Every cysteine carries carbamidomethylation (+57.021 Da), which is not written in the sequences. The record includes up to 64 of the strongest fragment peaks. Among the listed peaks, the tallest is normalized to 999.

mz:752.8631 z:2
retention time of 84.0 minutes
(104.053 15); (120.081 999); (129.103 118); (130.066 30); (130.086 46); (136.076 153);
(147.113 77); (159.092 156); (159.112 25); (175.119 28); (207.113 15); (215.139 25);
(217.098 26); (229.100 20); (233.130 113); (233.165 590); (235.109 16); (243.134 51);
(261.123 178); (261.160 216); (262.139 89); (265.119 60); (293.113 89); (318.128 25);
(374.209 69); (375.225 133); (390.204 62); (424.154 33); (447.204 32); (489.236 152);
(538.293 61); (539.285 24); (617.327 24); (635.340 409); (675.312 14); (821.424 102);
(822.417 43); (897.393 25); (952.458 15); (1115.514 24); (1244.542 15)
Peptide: FLEYMWPYLDK (0.99)
Elemental formula: C75H101N13O18S
Precursor mass error: +0.5 ppm
Share of listed intensity explained: 94%
Stretches of unproven order: F1-L2
Ion assignments: 147.11 y1 | 262.14 y2 | 375.23 y3 | 538.29 y4 | 635.34 y5 | 821.42 y6 | 952.46 y7 | 1115.51 y8 | 261.16 b2 | 390.20 b3 | 129.10 y1-H2O | 130.09 y1-NH3 | 617.33 y5-H2O | 233.17 a2 | 215.14 internal LE-CO | 233.13 internal PY-CO | 243.13 internal LE | 261.12 internal PY | 265.12 internal EY-CO | 293.11 internal EY | 318.13 internal MW | 374.21 internal PYL | 424.15 internal EYM | 447.20 internal WPY | 489.24 internal PYLD | 104.05 imm M | 120.08 imm F | 136.08 imm Y | 159.09 imm W

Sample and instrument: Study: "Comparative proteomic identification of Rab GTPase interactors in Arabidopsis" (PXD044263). organism=Arabidopsis thaliana. Sample details: strain: Col-0; material: roots; treatment: naphthyl acetic acid; dose: 5 µM; time: 3 days after treatment (17 days growth); medium: 0.3x Murashige and Skoog, 1% sucrose, liquid; extract: anti-GFP co-immunoprecipitation of crosslinked microsomes. Protein cleavage by trypsin. The instrument used was Q Exactive.